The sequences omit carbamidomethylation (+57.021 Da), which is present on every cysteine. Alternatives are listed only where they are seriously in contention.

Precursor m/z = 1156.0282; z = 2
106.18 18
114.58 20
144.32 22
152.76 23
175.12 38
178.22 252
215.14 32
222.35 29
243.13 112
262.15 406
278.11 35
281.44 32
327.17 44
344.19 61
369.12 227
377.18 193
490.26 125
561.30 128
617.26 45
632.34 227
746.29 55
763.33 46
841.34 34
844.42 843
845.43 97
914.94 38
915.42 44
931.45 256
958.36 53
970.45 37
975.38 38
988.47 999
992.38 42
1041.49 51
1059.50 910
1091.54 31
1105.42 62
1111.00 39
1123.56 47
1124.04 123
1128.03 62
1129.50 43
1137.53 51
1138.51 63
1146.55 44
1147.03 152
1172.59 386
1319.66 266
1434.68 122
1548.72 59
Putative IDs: {"LEYNNENDFLAGSPDAAIDSR": "very high, 99%"}
Elemental formula: C98H147N27O38; Calculated monoisotopic mass: 2310.0400 Da; Error: +0.8 ppm; Bond coverage: 15 of 20
Identified fragments:
| m/z | ion |
|---|---|
| 175.12 | y1 |
| 215.14 | a2 |
| 243.13 | b2 |
| 262.15 | y2 |
| 278.11 | internal-YN |
| 377.18 | y3 |
| 490.26 | y4 |
| 561.30 | y5 |
| 617.26 | b5-NH3 |
| 632.34 | y6 |
| 746.29 | b6-NH3 |
| 763.33 | b6 |
| 844.42 | y8 |
| 845.43 | y8 13C |
| 931.45 | y9 |
| 970.45 | y10-H2O |
| 975.38 | b8-NH3 |
| 988.47 | y10 |
| 992.38 | b8 |
| 1041.49 | y11-H2O |
| 1059.50 | y11 |
| 1147.03 | parent-H2O 2+ |
| 1172.59 | y12 |
| 1319.66 | y13 |
| 1434.68 | y14 |
| 1548.72 | y15 |

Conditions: Experimental condition: run type: standard; material: synthetic tryptic peptide pool. Measured on Orbitrap Fusion ETD (HCD). Source: synthetic peptides.